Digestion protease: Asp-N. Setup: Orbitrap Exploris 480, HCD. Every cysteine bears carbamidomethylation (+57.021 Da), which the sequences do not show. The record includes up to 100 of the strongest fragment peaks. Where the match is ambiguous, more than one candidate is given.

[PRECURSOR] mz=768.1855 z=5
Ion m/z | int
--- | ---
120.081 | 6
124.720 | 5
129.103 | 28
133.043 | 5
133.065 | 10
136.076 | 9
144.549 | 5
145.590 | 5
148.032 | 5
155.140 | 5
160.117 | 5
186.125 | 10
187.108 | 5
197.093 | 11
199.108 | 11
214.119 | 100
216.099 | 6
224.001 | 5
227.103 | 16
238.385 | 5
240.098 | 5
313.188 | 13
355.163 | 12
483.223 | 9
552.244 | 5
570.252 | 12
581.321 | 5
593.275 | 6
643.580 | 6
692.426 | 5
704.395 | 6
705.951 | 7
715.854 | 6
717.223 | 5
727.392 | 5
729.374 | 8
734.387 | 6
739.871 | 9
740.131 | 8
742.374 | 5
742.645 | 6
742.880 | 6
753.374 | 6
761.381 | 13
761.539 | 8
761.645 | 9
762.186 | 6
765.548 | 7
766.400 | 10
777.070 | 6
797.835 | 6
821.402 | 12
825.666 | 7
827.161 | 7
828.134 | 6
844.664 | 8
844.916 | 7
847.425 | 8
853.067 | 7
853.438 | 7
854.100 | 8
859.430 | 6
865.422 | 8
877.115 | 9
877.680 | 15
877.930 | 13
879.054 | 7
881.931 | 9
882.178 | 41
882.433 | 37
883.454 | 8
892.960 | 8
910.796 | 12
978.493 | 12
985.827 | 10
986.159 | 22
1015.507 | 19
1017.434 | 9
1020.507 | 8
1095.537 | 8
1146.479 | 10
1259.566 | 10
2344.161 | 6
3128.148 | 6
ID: VNVPEQQSPETAAVCKNEKLLNKLESSSYNKSNM
Est. probability: 60%
Also possible: anything else, 40%
Precursor neutral mass: 3835.891 Da
Assignments:
immonium C(cam): 133.043
immonium Y: 136.076
a2: 186.125
b2-NH3: 197.093
b2: 214.119
b3: 313.188
int(PEQ): 355.163
int(PEQQ): 483.223
int(PEQQS): 570.252
y5: 593.275
b8: 882.433
y26+++: 985.827
y26+++ M+1: 986.159
y9: 1017.434
y10: 1146.479
y11: 1259.566